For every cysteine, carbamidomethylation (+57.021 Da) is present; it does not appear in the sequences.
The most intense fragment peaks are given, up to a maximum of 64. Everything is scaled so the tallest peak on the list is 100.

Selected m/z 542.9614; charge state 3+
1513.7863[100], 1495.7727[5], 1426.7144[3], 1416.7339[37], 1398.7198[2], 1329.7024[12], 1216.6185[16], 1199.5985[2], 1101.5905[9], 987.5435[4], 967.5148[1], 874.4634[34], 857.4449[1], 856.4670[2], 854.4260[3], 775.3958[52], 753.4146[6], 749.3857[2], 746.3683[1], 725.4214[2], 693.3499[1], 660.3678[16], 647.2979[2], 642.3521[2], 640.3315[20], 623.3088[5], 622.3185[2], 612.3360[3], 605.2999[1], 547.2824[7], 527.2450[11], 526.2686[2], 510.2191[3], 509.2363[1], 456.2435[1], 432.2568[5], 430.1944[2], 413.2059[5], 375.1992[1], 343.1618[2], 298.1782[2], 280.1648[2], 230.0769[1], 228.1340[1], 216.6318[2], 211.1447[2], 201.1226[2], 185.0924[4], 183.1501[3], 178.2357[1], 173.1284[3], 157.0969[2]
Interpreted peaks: 432.26 = y3 +REK | 216.63 = y3^2+ | 547.28 = y4 +D | 660.37 = y5 +L | 775.40 = y6 +D | 874.46 = y7 +V | 987.54 = y8 +I | 1101.59 = y9 +N | 1216.62 = y10 +D | 1329.70 = y11 +I | 1416.73 = y12 +S | 1513.79 = y13 +P | 211.14 = b2 +IP | 298.18 = b3 +S | 640.33 = b6 +IDN | 753.41 = b7 +I | 967.51 = b9 +VD | 642.35 = y5-H2O | 857.44 = y7-NH3 | 1199.60 = y10-NH3 | 1398.72 = y12-H2O | 1495.77 = y13-H2O | 280.16 = b3-H2O | 622.32 = b6-H2O | 623.31 = b6-NH3 | 183.15 = a2 | 612.34 = a6 | 725.42 = a7 | 157.10 = int(PS-CO) | 173.13 = int(SI-CO) | 185.09 = int(PS) | 201.12 = int(SI) | 228.13 = int(NI) | 230.08 = int(DN) | 343.16 = int(IDN) | 413.21 = int(PSID) | 430.19 = int(SIDN) | 456.24 = int(IDNI) | 527.25 = int(PSIDN)
Call: IPSIDNIVDLDREK - 0.99
Mods: none
Molecular formula: C70H119N19O25
Calculated mass: 1625.8625 Da
Precursor mass error: -0.0 ppm
Bonds covered: 11 of 13
Precursor neutral mass: 1625.862 Da

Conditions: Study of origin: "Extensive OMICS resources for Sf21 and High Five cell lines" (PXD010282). Species in the dataset: Spodoptera frugiperda and Trichoplusia ni. The sample: strain: High Five; material: cells; extract: tryptic peptides, high pH reversed-phase prefractionated; method: MaxQuant Andromeda peak list, HCD FTMS. Proteins were subjected to digestion with trypsin. These are deconvoluted peaks, so an ion of higher charge, the precursor included, can appear at its 1+ m/z.